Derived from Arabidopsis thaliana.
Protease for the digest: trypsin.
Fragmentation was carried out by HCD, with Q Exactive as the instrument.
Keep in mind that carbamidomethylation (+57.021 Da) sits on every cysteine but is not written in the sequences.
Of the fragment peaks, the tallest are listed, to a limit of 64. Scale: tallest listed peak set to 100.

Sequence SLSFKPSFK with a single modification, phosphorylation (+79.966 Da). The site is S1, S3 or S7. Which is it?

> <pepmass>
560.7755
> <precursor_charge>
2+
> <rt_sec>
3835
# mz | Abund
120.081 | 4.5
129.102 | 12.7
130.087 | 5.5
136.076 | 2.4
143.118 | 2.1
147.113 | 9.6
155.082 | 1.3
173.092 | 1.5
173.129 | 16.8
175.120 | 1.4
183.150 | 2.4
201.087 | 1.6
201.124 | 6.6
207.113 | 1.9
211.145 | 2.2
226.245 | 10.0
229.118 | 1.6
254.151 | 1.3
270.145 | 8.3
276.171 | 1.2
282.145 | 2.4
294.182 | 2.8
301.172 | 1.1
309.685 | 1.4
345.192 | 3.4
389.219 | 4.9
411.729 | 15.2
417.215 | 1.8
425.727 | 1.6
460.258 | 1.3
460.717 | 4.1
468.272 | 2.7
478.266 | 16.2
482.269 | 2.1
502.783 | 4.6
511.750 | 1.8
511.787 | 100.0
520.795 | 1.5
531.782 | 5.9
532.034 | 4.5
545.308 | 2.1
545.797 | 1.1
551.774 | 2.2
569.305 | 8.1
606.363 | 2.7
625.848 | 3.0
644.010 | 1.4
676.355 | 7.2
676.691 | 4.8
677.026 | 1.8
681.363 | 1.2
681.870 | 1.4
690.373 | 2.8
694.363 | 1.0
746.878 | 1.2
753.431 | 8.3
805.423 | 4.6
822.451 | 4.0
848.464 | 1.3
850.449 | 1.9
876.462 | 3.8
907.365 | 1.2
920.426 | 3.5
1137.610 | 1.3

b2 at 201.124, y7++ at 460.717 and y7 at 920.426 will fit S3 but will not fit S1. Take y4 at 478.266, y5 at 606.363 and y6 at 753.431: this evidence fits S3 and not S7. The site of modification is S3; the peptide is SLS(ph)FKPSFK.

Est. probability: 99%
Interpreted peaks:
y1	147.113
y2	294.182
y4	478.266
y5	606.363
y6	753.431
y7	920.426
y7++	460.717
b2	201.124
y1-H2O	129.102
y1-NH3	130.087
y2-H2O	276.171
y4-H2O	460.258
y7-H3PO4	822.451
y7-H3PO4++	411.729
y8-H3PO4++	468.272
b3-H3PO4	270.145
b4-H3PO4	417.215
b5-H3PO4	545.308
b8-H3PO4	876.462
a2	173.129
p-H3PO4++	511.787
p-H2O++	551.774
immonium F	120.081